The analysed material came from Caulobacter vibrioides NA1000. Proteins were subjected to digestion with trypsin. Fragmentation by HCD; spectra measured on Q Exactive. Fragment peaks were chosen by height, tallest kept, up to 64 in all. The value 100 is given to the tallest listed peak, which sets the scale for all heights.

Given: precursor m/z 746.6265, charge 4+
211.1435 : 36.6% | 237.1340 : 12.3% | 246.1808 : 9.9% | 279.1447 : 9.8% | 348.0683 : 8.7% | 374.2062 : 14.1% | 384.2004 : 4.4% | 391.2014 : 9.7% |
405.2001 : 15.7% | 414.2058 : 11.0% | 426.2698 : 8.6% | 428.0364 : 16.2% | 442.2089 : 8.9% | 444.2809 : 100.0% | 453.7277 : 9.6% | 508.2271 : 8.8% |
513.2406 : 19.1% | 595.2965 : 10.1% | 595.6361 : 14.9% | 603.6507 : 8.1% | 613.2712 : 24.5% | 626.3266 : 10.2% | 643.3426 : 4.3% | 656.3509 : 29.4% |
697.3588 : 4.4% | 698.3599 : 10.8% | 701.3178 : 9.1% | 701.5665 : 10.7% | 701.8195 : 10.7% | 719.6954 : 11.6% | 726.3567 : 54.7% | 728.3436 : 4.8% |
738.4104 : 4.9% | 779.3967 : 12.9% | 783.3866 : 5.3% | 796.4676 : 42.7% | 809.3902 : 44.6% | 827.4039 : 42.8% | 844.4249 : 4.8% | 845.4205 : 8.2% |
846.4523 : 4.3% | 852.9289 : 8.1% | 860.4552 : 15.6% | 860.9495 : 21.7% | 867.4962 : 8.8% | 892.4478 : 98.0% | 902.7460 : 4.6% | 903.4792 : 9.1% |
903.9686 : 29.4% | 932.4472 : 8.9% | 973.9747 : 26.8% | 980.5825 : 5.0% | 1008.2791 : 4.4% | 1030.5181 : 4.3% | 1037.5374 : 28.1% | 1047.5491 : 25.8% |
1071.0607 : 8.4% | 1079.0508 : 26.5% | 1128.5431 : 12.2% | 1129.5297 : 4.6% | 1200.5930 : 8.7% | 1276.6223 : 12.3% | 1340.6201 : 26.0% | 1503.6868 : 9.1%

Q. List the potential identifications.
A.
* VHFDNLTPLYPEERLNM[Oxidation]ELPDPTVK	99%

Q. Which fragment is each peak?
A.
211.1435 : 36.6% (internal PL) | 237.1340 : 12.3% (b2) | 246.1808 : 9.9% (y2) | 279.1447 : 9.8% (?) | 348.0683 : 8.7% (?) | 374.2062 : 14.1% (internal PLY) | 384.2004 : 4.4% (b3) | 391.2014 : 9.7% (?) |
405.2001 : 15.7% (b7-H2O^2) | 414.2058 : 11.0% (b7^2) | 426.2698 : 8.6% (y4-H2O) | 428.0364 : 16.2% (?) | 442.2089 : 8.9% (?) | 444.2809 : 100.0% (y4) | 453.7277 : 9.6% (b8-H2O^2) | 508.2271 : 8.8% (?) |
513.2406 : 19.1% (?) | 595.2965 : 10.1% (y15^3) | 595.6361 : 14.9% (y15^3 isotope) | 603.6507 : 8.1% (?) | 613.2712 : 24.5% (b5) | 626.3266 : 10.2% (?) | 643.3426 : 4.3% (?) | 656.3509 : 29.4% (y6) |
697.3588 : 4.4% (?) | 698.3599 : 10.8% (a6) | 701.3178 : 9.1% (?) | 701.5665 : 10.7% (?) | 701.8195 : 10.7% (?) | 719.6954 : 11.6% (y18^3) | 726.3567 : 54.7% (b6) | 728.3436 : 4.8% (?) |
738.4104 : 4.9% (?) | 779.3967 : 12.9% (y13^2) | 783.3866 : 5.3% (?) | 796.4676 : 42.7% (?) | 809.3902 : 44.6% (b7-H2O) | 827.4039 : 42.8% (b7) | 844.4249 : 4.8% (?) | 845.4205 : 8.2% (?) |
846.4523 : 4.3% (?) | 852.9289 : 8.1% (?) | 860.4552 : 15.6% (?) | 860.9495 : 21.7% (?) | 867.4962 : 8.8% (?) | 892.4478 : 98.0% (y15^2) | 902.7460 : 4.6% (?) | 903.4792 : 9.1% (?) |
903.9686 : 29.4% (b15-H2O^2) | 932.4472 : 8.9% (?) | 973.9747 : 26.8% (y16^2) | 980.5825 : 5.0% (?) | 1008.2791 : 4.4% (?) | 1030.5181 : 4.3% (y17^2) | 1037.5374 : 28.1% (b9) | 1047.5491 : 25.8% (?) |
1071.0607 : 8.4% (?) | 1079.0508 : 26.5% (y18^2) | 1128.5431 : 12.2% (?) | 1129.5297 : 4.6% (?) | 1200.5930 : 8.7% (b10) | 1276.6223 : 12.3% (?) | 1340.6201 : 26.0% (?) | 1503.6868 : 9.1% (?)

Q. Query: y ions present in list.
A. y2, y4, y6, y13, y15, y16, y17 and y18.

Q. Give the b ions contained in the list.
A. b2, b3, b5, b6, b7, b9 and b10.

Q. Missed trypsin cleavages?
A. The peptide has 1, after R14.